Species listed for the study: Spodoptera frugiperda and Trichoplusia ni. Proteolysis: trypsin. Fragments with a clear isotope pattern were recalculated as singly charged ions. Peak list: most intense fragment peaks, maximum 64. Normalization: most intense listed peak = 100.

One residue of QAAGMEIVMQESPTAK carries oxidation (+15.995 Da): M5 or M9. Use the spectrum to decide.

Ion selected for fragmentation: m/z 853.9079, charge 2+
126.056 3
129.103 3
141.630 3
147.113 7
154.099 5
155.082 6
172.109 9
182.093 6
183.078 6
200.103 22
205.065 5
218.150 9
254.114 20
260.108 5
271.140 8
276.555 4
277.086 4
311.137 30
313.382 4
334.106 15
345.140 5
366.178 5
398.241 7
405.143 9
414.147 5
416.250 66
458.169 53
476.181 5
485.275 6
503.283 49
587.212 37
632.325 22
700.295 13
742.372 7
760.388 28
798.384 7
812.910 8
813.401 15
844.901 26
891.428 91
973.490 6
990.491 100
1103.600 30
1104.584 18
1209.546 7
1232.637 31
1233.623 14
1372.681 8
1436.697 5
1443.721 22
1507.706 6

Checked against y8 at 891.428, y9 at 990.491 and y11 at 1232.637: M5 fits, no fit for M9. Site: M5. Peptide: QAAGM(ox)EIVMQESPTAK.

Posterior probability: 99%
Ion assignments:
147.11,y1
218.15,y2
416.25,y4
503.28,y5
632.33,y6
760.39,y7
891.43,y8
990.49,y9
1232.64,y11
1436.70,y13
1507.71,y14
200.10,b2
271.14,b3
129.10,y1-H2O
398.24,y4-H2O
485.28,y5-H2O
742.37,y7-H2O
1372.68,y13-CH4SO
1443.72,y14-CH4SO
182.09,b2-H2O
183.08,b2-NH3
254.11,b3-NH3
311.14,b4-NH3
458.17,b5-NH3
587.21,b6-NH3
700.30,b7-NH3
798.38,b8-H2O
172.11,a2
844.90,p-H2O++
205.07,internal-GM(ox)
260.11,internal-MQ
277.09,internal-M(ox)E
334.11,internal-GM(ox)E
345.14,internal-QES
405.14,internal-AGM(ox)E
476.18,internal-MQES